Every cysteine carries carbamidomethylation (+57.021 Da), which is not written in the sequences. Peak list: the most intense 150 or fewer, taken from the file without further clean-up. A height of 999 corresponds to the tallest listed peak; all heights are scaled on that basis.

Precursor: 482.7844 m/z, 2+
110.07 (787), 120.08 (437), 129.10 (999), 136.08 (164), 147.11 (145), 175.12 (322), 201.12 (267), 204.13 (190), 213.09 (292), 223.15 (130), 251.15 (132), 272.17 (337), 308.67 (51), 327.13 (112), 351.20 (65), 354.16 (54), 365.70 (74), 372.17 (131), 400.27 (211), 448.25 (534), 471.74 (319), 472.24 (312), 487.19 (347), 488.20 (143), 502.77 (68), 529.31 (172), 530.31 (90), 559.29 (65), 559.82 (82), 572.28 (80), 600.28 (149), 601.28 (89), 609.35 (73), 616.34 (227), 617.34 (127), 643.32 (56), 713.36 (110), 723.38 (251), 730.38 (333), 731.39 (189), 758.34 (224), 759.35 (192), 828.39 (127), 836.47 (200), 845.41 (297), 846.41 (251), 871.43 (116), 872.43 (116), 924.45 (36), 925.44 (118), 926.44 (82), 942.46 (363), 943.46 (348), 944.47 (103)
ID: KLFQPFGK, high
Modifications: none | Theoretical neutral mass: 963.5542 Da | Precursor mass error: +0.1 ppm | Explained intensity: 26% | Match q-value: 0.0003 | Stretches of unproven order: F3-Q4
Interpreted peaks:
y1: 147.11
y2: 204.13
y3: 351.20
y4: 448.25
y6: 723.38
y7: 836.47
y1-H2O: 129.10
y5-NH3: 559.29
F immonium: 120.08

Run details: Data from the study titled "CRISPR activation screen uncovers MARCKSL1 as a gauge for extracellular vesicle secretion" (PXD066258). This sample is of Homo sapiens origin. The protein sample was treated with trypsin for digestion. Ions fragmented via HCD.